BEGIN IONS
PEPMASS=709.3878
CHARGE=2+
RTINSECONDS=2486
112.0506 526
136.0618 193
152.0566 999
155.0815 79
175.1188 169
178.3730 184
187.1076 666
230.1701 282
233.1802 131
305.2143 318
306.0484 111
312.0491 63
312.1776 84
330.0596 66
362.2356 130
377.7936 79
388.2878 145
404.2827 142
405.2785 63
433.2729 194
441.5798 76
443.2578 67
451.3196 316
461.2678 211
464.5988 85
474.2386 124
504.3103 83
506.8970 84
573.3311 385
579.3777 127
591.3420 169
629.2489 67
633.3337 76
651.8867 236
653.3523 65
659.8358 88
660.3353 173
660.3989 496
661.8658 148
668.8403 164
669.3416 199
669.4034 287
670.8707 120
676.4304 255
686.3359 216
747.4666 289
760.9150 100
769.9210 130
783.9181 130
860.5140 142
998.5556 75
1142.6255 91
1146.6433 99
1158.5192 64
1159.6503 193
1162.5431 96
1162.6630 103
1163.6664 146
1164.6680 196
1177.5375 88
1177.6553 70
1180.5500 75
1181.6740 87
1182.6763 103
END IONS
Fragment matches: [(451.3196, "y1+ +K[+304.2071]"), (579.3777, "y2+ +Q"), (747.4666, "y4+ +PA"), (362.2356, "b1+ +[+304.2071]-G"), (433.2729, "b2+ +A"), (504.3103, "b3+ +A"), (573.3311, "b4-H3PO4+"), (405.2785, "a2+"), (660.3989, "parent-H3PO4++"), (305.2143, "cleaved tag")]
Candidate sequences:
* [+304.2071]-GAAS[+79.9663]PAQK[+304.2071] - 0.99
Molecular formula: C46[13C]14H103N12[15N]4O20P
Intensity explained: 21%
Bond coverage: 6 of 7
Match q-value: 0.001
Measured neutral mass: 1416.761 Da
Order taken from the database: P5-A6

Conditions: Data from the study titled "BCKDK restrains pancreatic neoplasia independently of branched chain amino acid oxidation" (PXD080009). Origin (species): Mus musculus. Conditions of this sample: material: pancreas tissue; extract: phosphopeptide enrichment (Fe-NTA). The peptides come from proteins digested with trypsin. Spectra were recorded on Orbitrap Fusion Lumos using HCD fragmentation.